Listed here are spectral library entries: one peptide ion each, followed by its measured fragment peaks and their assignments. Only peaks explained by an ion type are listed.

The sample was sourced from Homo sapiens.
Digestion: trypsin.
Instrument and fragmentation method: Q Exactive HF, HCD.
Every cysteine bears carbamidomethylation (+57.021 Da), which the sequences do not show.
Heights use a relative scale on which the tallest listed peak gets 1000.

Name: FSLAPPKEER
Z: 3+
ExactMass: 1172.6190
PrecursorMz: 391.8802
productMz: [84.045,84.082,86.097,102.055,112.087,120.081,141.102,157.134,158.092,169.097,173.129,175.119,185.128,195.112,201.124,207.113,235.107,272.162,304.161,321.169,329.680,378.206,413.725,433.203,561.297,658.352,755.403,826.436]
intensity: [83,98,573,20,23,1000,65,13,17,17,175,183,13,14,131,88,36,17,72,13,128,345,35,18,50,242,156,56]
label: ["imm(E-H2O)","imm(K-NH3)","imm(L/I)","imm(E)","imm(R-NH3)","imm(F)","internal AP-CO","internal LA-CO","y_1-NH3","internal AP","internal SL-CO","y_1","internal LA","internal PP","internal SL","a_2","b_2","internal SLA","y_2","y_5-NH3++","y_5++","y_6++","y_7++","y_3","y_4","y_5","y_6","y_7"]
Estimated probability: 0.99

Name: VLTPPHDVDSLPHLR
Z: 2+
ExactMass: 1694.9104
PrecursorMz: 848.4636
productMz: [175.119,185.165,213.160,235.119,447.199,522.315,594.810,643.339,661.297,691.862,722.431,733.380,742.381,742.883,837.459,936.524,1051.553,1188.617,1285.664,1382.708]
intensity: [101,110,134,31,64,151,339,154,31,1000,208,56,90,93,115,155,203,112,240,146]
label: ["y_1","a_2","b_2","internal PH","internal PPHD","y_4","y_10++","y_11++","internal PPHDVD","y_12++","y_6","y_13-H2O++","y_13++","y_13++ isotope","y_7","y_8","y_9","y_10","y_11","y_12"]
Estimated probability: 0.99

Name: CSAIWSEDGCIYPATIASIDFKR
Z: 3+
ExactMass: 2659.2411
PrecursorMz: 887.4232
productMz: [230.059,248.070,252.134,270.145,274.120,301.096,319.107,331.143,333.085,404.199,432.192,450.283,565.310,590.277,600.837,609.845,618.271,691.376,765.427,836.464,856.454,949.549,1050.595,1115.037,1166.426,1201.659,1218.685,1381.749,1494.830]
intensity: [74,114,53,24,46,257,534,23,23,90,129,146,62,24,21,91,71,48,111,247,43,116,146,61,45,57,1000,318,64]
label: ["b_2-H2O","b_2","internal PAT-H2O","internal PAT","internal WS","b_3-H2O","b_3","internal GCI","internal DGC","a_4","b_4","y_3","y_4","a_5","y_11-H2O++","y_11++","b_5","y_12++","y_6","y_7","y_15++","y_8","y_9","y_19++","b_10","y_11-NH3","y_11","y_12","y_13"]
Estimated probability: 0.99

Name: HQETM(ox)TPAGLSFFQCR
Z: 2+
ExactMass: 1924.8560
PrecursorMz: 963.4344
productMz: [175.119,248.114,249.098,266.125,377.156,395.167,463.206,496.215,579.249,610.275,643.247,680.299,726.290,744.292,757.343,844.378,886.398,931.436,931.938,954.427,954.935,1014.479,1085.520,1165.551,1182.571,1283.617,1366.659,1467.701,1531.699,1532.713,1596.752,1660.757,1661.752]
intensity: [80,111,276,593,206,168,64,82,58,82,67,69,102,77,75,195,62,294,419,102,159,180,70,62,1000,215,148,200,61,74,323,134,160]
label: ["y_1","b_2-H2O","b_2-NH3","b_2","b_3-H2O","b_3","y_3","b_4","b_5-CH4SO","y_4","b_5","b_6-CH4SO","b_6-H2O","b_6","y_5","y_6","y_15-NH3++","prec-CH4SO++","prec-CH4SO++ isotope","prec-H2O++","prec-H2O++ isotope","y_8","y_9","y_10-NH3","y_10","y_11","y_12-CH4SO","y_13-CH4SO","y_13","y_13 isotope","y_14-CH4SO","y_14","y_14 isotope"]
Estimated probability: 0.99

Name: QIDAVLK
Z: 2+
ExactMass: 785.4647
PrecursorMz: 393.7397
productMz: [72.082,84.045,84.081,86.097,88.040,101.071,129.102,130.086,143.118,147.113,159.076,171.113,187.072,201.124,214.155,224.140,225.123,229.118,242.150,242.186,260.197,286.140,300.156,339.166,340.149,359.265,384.734,399.225,410.204,411.191,430.303,509.272,545.330]
intensity: [542,233,325,1000,71,135,447,374,89,626,43,50,96,42,164,49,121,22,22,59,368,207,25,70,145,92,188,22,264,89,81,175,203]
label: ["imm(V)","imm(Q-NH3)","imm(K-NH3)","imm(L/I)","imm(D)","a_1","y_1-H2O","y_1-NH3","internal AV-CO","y_1","internal DA-CO","internal AV","internal DA","internal ID-CO","a_2","b_2-H2O","b_2-NH3","internal ID","b_2","y_2-H2O","y_2","internal DAV","internal IDA","b_3-H2O","b_3-NH3","y_3","prec-H2O++","internal IDAV","b_4-H2O","b_4-NH3","y_4","b_5-H2O","y_5"]
Estimated probability: 0.95

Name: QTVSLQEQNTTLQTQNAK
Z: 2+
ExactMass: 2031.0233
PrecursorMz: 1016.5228
productMz: [212.103,230.114,311.171,329.182,332.192,398.204,399.186,443.227,460.250,494.261,511.288,561.299,639.349,672.331,689.359,769.378,802.446,893.444,903.490,1004.542,1007.514,1101.552,1118.579,1229.616,1246.649,1358.656,1375.680,1486.712,1503.736,1504.740,1616.819,1703.852,1704.866]
intensity: [405,592,492,383,407,342,418,196,333,345,196,1000,253,361,667,273,557,493,556,571,391,198,726,443,376,281,712,474,442,507,202,403,527]
label: ["b_2-H2O","b_2","b_3-H2O","b_3","y_3","b_4-H2O","b_4-NH3","y_4-NH3","y_4","y_9-NH3++","b_5-H2O","y_5","b_6-H2O","y_6-NH3","y_6","b_7-NH3","y_7","y_16-NH3++","y_8","y_9","prec-H2O++","y_10-NH3","y_10","y_11-NH3","y_11","y_12-NH3","y_12","y_13-NH3","y_13","y_13 isotope","y_14","y_15","y_15 isotope"]
Estimated probability: 0.99